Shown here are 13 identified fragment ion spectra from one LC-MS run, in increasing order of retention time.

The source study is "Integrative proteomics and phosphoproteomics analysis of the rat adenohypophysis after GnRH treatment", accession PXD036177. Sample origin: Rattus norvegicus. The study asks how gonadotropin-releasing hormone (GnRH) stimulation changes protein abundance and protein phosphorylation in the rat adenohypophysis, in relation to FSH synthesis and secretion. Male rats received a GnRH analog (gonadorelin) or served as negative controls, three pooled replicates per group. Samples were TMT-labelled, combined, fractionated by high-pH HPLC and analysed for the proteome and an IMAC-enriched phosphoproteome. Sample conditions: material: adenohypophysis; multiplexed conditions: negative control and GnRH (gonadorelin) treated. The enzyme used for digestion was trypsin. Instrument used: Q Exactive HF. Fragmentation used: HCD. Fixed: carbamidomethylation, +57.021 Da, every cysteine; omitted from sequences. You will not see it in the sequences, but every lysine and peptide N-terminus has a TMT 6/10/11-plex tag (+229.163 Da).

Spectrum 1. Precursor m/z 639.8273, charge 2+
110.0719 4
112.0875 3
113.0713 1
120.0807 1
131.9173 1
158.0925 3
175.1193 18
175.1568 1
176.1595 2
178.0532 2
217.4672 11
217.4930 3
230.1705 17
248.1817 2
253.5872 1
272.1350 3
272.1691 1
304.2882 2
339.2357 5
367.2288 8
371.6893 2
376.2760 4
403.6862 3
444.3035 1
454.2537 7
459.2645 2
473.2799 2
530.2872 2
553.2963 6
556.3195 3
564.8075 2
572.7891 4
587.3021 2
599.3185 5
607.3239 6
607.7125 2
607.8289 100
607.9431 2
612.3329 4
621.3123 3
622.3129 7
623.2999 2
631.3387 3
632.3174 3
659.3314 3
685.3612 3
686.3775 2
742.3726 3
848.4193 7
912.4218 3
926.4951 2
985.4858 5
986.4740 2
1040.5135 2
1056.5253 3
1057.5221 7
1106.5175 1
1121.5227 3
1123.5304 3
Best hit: HYEM[+15.9949]LANR
Estimated confidence: near certain
Other contenders: none found
Peak labels: 607.8289 (precursor-CH4SO^2); 175.1193 (y1); 230.1705 (cleaved tag); 367.2288 (b1); 848.4193 (y7-CH4SO); 339.2357 (a1); 110.0719 (imm H); 158.0925 (y1-NH3); 272.1350 (y2-NH3); 403.6862 (b4^2); 112.0875 (imm R-NH3); 659.3314 (b3); 685.3612 (y6-CH4SO); 912.4218 (y7); 742.3726 (b4-CH4SO); 631.3387 (a3); 556.3195 (y5-CH4SO); 530.2872 (b2); 473.2799 (y4)

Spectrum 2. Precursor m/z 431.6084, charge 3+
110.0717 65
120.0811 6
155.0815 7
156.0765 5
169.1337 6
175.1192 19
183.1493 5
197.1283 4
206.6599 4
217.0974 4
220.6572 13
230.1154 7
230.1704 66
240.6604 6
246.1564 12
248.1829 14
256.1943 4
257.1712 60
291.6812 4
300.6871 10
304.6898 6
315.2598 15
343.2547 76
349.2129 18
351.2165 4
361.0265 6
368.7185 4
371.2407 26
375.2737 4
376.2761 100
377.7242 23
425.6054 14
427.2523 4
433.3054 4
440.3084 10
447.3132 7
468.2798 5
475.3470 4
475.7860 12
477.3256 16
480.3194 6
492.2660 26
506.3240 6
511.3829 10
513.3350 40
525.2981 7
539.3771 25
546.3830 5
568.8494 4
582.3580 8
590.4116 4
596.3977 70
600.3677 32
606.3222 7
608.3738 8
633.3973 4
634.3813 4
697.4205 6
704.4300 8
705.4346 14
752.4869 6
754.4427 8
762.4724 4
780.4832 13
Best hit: LPVGPSHK
Estimated confidence: near certain
Other contenders: none found
Peak labels: 376.2761 (y1); 343.2547 (b1); 596.3977 (b4); 230.1704 (cleaved tag); 110.0717 (imm H); 257.1712 (y2^2); 513.3350 (y2); 600.3677 (y3); 539.3771 (b3); 377.7242 (y5^2); 349.2129 (y4^2); 315.2598 (a1); 425.6054 (precursor-H2O^3); 780.4832 (b6); 475.7860 (y7^2); 300.6871 (y3^2); 440.3084 (b2); 511.3829 (a3); 754.4427 (y5); 582.3580 (y3-H2O); 155.0815 (int. GP); 697.4205 (y4); 752.4869 (a6); 169.1337 (int. PV-CO); 197.1283 (int. PV); 368.7185 (y5-H2O^2); 291.6812 (y3-H2O^2); 762.4724 (b6-H2O)

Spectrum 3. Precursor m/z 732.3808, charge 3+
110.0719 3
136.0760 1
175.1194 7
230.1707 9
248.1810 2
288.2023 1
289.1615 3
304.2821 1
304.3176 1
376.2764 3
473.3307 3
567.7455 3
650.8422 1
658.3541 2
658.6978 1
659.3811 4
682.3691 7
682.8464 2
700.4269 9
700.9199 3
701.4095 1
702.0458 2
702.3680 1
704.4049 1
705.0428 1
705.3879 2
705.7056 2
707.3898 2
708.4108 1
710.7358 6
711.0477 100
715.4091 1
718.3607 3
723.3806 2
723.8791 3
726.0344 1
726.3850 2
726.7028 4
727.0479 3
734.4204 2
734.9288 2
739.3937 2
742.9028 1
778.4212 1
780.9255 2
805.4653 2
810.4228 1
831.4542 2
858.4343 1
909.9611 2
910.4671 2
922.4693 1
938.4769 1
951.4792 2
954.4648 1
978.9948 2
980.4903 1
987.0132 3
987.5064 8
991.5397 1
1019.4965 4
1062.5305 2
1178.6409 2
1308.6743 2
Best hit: M[+15.9949]EENEKELAACQLR
Estimated confidence: very likely
Other contenders: none found
Peak labels: 711.0477 (precursor-CH4SO^3); 230.1707 (cleaved tag); 175.1194 (y1); 659.3811 (y9^2); 726.7028 (precursor-NH3^3); 718.3607 (y6); 910.4671 (y13^2 M+1); 726.3850 (precursor-H2O^3); 831.4542 (y7); 780.9255 (y11^2); 909.9611 (y13^2); 682.8464 (b7^2); 739.3937 (b8^2); 288.2023 (y2); 954.4648 (b12^2); 810.4228 (b10^2)

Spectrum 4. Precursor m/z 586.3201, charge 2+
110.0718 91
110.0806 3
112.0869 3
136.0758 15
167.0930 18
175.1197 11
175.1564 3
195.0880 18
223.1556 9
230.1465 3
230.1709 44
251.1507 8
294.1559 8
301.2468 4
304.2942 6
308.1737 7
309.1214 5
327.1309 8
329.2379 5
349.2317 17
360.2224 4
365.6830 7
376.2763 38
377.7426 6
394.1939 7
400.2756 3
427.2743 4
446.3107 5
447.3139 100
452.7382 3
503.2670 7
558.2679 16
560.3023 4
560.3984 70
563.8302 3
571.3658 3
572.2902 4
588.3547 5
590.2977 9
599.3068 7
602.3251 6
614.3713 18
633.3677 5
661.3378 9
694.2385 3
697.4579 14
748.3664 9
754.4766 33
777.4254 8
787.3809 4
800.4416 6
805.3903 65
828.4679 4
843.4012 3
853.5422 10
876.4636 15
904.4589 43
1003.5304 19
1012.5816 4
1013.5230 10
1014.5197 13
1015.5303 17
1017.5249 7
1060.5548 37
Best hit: VAVDYYGR
Estimated confidence: very likely
Other contenders: none found
Peak labels: 230.1709 (cleaved tag); 614.3713 (b4); 558.2679 (y4); 136.0758 (imm Y); 175.1197 (y1); 329.2379 (b1); 301.2468 (a1); 843.4012 (y7); 400.2756 (b2); 112.0869 (imm R-NH3)
Looks chimeric with: GSESASGVVGHLAK/3 at m/z 586.34, with 376.2763 (y1); 447.3139 (y2); 503.2670 (b3); 560.3984 (y3); 590.2977 (b4); 661.3378 (b5); 697.4579 (y4); 748.3664 (b6); 754.4766 (y5); 805.3903 (b7); 853.5422 (y6); 904.4589 (b8); 1003.5304 (b9); 1060.5548 (b10)

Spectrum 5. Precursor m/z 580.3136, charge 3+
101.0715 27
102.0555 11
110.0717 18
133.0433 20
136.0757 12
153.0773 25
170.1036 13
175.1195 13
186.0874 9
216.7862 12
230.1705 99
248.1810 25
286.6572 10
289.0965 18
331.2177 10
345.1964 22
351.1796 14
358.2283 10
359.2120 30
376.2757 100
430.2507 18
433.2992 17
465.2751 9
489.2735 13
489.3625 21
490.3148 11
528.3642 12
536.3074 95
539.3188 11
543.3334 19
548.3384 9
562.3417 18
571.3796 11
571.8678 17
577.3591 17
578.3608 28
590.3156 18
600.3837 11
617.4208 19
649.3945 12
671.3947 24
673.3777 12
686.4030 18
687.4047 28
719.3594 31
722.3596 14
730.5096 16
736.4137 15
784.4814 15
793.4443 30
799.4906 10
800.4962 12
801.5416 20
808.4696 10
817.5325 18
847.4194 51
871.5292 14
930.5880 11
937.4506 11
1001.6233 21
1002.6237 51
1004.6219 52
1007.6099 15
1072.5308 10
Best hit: QMTEQVGSICK
Estimated confidence: near certain
Other contenders: none found
Peak labels: 376.2757 (y1); 230.1705 (cleaved tag); 536.3074 (y2); 847.4194 (b5); 719.3594 (b4); 793.4443 (y5); 101.0715 (imm Q); 133.0433 (imm C(cam)); 590.3156 (b3); 489.2735 (b2); 649.3945 (y3); 102.0555 (imm E); 358.2283 (b1); 1072.5308 (b8-H2O)

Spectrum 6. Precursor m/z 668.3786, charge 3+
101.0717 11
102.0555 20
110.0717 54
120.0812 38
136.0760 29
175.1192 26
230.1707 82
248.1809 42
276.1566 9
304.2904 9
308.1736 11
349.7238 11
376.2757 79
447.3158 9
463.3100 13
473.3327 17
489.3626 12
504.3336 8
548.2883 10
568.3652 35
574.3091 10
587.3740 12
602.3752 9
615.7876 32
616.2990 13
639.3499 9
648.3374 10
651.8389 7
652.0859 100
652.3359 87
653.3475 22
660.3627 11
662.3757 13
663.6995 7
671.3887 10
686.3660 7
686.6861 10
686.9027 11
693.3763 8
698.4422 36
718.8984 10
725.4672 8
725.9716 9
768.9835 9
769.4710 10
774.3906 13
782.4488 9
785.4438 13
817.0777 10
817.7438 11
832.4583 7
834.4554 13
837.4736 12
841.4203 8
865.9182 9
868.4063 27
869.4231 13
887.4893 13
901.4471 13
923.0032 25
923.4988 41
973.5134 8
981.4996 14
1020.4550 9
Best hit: GSMFSELPARPPQK
Estimated confidence: very likely
Other contenders: none found
Peak labels: 652.3359 (b4); 230.1707 (cleaved tag); 376.2757 (y1); 120.0812 (imm F); 698.4422 (y4); 568.3652 (y8^2); 868.4063 (b6); 653.3475 (b10^2); 102.0555 (imm E); 981.4996 (b7); 662.3757 (precursor-H2O^3); 349.7238 (y4^2); 101.0717 (imm Q); 504.3336 (y2)

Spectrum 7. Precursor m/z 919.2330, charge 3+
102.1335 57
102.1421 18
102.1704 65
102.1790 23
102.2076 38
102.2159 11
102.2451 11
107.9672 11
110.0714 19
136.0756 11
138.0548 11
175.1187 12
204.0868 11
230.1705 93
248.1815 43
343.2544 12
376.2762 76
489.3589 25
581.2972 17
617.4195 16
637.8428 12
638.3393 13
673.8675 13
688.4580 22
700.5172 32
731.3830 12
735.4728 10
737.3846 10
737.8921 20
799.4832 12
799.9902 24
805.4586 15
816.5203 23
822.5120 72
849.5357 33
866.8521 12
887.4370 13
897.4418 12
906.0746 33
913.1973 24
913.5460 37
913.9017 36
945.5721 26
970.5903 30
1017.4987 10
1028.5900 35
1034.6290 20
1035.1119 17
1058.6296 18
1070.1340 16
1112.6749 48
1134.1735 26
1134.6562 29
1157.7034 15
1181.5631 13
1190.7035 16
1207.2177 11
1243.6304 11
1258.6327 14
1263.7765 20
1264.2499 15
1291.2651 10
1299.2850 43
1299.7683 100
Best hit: LKPAEDKEVLEQAQIK
Estimated confidence: near certain
Other contenders: none found
Peak labels: 230.1705 (cleaved tag); 376.2762 (y1); 822.5120 (y10^2); 1112.6749 (b6); 913.5460 (precursor-NH3^3); 1028.5900 (y14^2); 906.0746 (b10^2); 849.5357 (b9^2); 700.5172 (b2); 970.5903 (b11^2); 945.5721 (y6); 1134.1735 (b14^2); 489.3589 (y2); 799.9902 (b8^2); 816.5203 (y5); 688.4580 (y4); 1034.6290 (b12^2); 1058.6296 (y7); 1070.1340 (b13^2); 617.4195 (y3); 1190.7035 (b15^2); 1157.7034 (y8); 799.4832 (y5-NH3); 343.2544 (b1); 731.3830 (int. EDKE); 1207.2177 (y15^2); 735.4728 (b7^2)

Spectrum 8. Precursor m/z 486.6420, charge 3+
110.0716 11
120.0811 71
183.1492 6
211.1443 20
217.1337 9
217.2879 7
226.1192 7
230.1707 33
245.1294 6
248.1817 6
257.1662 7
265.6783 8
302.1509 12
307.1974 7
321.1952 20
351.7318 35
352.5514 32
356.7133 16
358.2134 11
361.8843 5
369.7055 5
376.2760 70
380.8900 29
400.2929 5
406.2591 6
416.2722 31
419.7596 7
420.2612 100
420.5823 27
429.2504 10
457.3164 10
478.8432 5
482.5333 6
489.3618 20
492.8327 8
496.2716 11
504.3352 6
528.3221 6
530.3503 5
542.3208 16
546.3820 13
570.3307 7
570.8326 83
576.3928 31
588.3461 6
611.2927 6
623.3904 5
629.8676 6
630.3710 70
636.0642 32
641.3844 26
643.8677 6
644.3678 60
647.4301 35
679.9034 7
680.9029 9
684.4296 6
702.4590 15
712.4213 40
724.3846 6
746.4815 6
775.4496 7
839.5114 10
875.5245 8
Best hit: SVPQAVASLK
Estimated confidence: near certain
Other contenders: none found
Peak labels: 376.2760 (y1); 712.4213 (b5); 647.4301 (y4); 230.1707 (cleaved tag); 416.2722 (b2); 576.3928 (y3); 641.3844 (b4); 489.3618 (y2); 684.4296 (a5)

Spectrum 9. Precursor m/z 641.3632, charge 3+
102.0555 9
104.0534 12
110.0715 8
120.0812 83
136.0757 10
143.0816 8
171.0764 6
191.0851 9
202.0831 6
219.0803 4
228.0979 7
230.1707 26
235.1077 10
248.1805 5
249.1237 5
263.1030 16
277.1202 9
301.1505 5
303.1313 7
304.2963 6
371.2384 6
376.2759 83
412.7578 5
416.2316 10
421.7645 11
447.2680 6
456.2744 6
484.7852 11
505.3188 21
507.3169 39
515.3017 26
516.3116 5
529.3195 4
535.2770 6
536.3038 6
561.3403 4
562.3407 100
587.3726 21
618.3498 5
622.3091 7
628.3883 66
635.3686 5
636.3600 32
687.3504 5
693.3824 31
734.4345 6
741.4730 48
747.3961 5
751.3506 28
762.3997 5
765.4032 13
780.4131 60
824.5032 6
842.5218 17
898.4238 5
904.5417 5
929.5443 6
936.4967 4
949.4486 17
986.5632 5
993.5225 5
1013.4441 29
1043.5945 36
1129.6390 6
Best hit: ADVIITSGGVSMGEK
Estimated confidence: near certain
Other contenders: none found
Peak labels: 562.3407 (y3); 376.2759 (y1); 628.3883 (b4); 780.4131 (y5); 741.4730 (b5); 1043.5945 (b9); 693.3824 (y4); 515.3017 (b3); 230.1707 (cleaved tag); 505.3188 (y2); 842.5218 (b6); 104.0534 (imm M); 416.2316 (b2); 191.0851 (int. SM-CO); 102.0555 (imm E); 303.1313 (int. TSGG); 202.0831 (int. SGG); 929.5443 (b7); 824.5032 (b6-H2O); 993.5225 (y8); 986.5632 (b8); 762.3997 (y5-H2O); 301.1505 (int. SGGV); 219.0803 (int. SM); 936.4967 (y7)
Looks chimeric with: M[+15.9949]TGSEFDFEEMK/3 at m/z 642.31, with 507.3169 (y2); 535.2770 (b3); 622.3091 (b4); 636.3600 (y3); 751.3506 (b5); 765.4032 (y4); 898.4238 (b6); 1013.4441 (b7)

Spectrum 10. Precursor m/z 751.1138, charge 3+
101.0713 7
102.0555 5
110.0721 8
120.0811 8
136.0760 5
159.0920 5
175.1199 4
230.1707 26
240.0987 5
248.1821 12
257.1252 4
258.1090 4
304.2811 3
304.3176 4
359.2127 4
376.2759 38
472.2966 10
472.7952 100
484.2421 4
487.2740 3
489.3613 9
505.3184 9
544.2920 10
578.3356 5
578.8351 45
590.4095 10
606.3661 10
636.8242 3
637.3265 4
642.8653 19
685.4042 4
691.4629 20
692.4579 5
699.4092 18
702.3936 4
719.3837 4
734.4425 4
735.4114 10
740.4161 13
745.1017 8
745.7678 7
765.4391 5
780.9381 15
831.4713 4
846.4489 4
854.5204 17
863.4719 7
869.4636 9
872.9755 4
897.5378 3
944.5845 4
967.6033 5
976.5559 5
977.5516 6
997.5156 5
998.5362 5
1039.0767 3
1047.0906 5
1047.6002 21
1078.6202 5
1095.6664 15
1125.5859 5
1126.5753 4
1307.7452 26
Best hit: ELKDPDQLYTTLK
Estimated confidence: near certain
Other contenders: none found
Peak labels: 472.7952 (b4^2); 578.8351 (b6^2); 376.2759 (y1); 1307.7452 (y9); 230.1707 (cleaved tag); 691.4629 (y4); 642.8653 (b7^2); 699.4092 (b8^2); 854.5204 (y5); 1095.6664 (y7); 780.9381 (b9^2); 472.2966 (b2); 590.4095 (y3); 489.3613 (y2); 745.1017 (precursor-H2O^3); 101.0713 (imm Q); 136.0760 (imm Y); 102.0555 (imm E); 967.6033 (y6); 831.4713 (b10^2); 944.5845 (b4); 359.2127 (b1); 872.9755 (b11-H2O^2)
Looks chimeric with: ADAGPVEQQFLQETEK/3 at m/z 750.07, with 487.2740 (b3); 505.3184 (y2); 544.2920 (b4); 606.3661 (y3); 735.4114 (y4); 740.4161 (b6); 863.4719 (y5); 869.4636 (b7); 976.5559 (y6); 997.5156 (b8)

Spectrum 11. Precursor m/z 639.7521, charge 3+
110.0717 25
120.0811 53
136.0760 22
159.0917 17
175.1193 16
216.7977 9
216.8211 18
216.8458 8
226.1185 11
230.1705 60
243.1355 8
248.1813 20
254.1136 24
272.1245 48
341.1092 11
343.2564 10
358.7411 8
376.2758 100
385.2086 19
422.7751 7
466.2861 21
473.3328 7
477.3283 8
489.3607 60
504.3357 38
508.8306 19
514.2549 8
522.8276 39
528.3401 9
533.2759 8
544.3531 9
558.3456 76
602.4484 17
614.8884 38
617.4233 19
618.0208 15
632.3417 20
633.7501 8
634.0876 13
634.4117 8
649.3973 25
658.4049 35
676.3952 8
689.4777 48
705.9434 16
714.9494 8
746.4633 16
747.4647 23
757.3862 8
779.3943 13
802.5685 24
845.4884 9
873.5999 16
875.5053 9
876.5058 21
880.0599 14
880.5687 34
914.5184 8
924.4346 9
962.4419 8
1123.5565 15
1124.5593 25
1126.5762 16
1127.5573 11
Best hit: KEQSLALSILK
Estimated confidence: near certain
Other contenders: none found
Peak labels: 376.2758 (y1); 558.3456 (b6^2); 489.3607 (y2); 230.1705 (cleaved tag); 689.4777 (y4); 522.8276 (b5^2); 614.8884 (b7^2); 658.4049 (b8^2); 649.3973 (b8-H2O^2); 802.5685 (y5); 466.2861 (b4^2); 602.4484 (y3); 873.5999 (y6); 705.9434 (b9-H2O^2); 634.0876 (precursor-H2O^3 M+1); 358.7411 (b2^2); 714.9494 (b9^2); 633.7501 (precursor-H2O^3)

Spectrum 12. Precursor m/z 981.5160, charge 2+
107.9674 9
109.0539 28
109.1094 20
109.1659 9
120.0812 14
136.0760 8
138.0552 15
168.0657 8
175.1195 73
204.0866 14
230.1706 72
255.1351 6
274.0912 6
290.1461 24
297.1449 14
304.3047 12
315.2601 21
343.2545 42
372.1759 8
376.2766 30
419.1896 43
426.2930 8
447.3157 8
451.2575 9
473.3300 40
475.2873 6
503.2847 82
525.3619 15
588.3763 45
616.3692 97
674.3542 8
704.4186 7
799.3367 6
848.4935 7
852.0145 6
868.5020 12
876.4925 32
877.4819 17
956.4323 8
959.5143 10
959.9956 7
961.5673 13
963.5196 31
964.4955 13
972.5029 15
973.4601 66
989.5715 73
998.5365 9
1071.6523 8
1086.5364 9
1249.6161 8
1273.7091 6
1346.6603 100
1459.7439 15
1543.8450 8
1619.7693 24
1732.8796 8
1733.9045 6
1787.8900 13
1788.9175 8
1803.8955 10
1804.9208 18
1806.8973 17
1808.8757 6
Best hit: LCLPYIPQLTDEDR
Estimated confidence: near certain
Other contenders: none found
Peak labels: 1346.6603 (y11); 616.3692 (b3); 503.2847 (b2); 989.5715 (b6); 175.1195 (y1); 230.1706 (cleaved tag); 973.4601 (y8); 588.3763 (a3); 419.1896 (y3); 343.2545 (b1); 876.4925 (b5); 1619.7693 (y13); 290.1461 (y2); 315.2601 (a1); 972.5029 (precursor-H2O^2); 1459.7439 (y12); 1086.5364 (y9); 136.0760 (imm Y); 956.4323 (y8-NH3); 1249.6161 (y10); 1543.8450 (b11); 848.4935 (a5); 475.2873 (a2)

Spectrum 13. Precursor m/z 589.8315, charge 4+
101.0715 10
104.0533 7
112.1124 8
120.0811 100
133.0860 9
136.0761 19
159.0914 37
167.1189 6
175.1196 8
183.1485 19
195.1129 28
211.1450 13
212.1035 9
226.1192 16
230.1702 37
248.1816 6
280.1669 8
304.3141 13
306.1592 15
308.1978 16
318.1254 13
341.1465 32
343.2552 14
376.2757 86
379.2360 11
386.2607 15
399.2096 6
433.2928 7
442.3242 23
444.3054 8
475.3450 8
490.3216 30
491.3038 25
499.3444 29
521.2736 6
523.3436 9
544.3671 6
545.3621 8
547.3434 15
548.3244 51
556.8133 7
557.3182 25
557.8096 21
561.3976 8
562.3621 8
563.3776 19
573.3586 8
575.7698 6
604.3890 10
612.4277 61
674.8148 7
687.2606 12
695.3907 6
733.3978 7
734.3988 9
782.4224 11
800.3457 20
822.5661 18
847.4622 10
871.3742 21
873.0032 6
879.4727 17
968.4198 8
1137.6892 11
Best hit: GVILPIWEPQDPSFGDK
Estimated confidence: near certain
Other contenders: none found
Peak labels: 120.0811 (imm F); 376.2757 (y1); 612.4277 (b4); 548.3244 (y3); 159.0914 (imm W); 230.1702 (cleaved tag); 341.1465 (int. PQD); 499.3444 (b3); 491.3038 (y2); 183.1485 (int. LP-CO); 822.5661 (b6); 879.4727 (y6); 226.1192 (int. PQ); 386.2607 (b2); 211.1450 (int. LP); 1137.6892 (b8); 782.4224 (y5); 101.0715 (imm Q); 695.3907 (y4)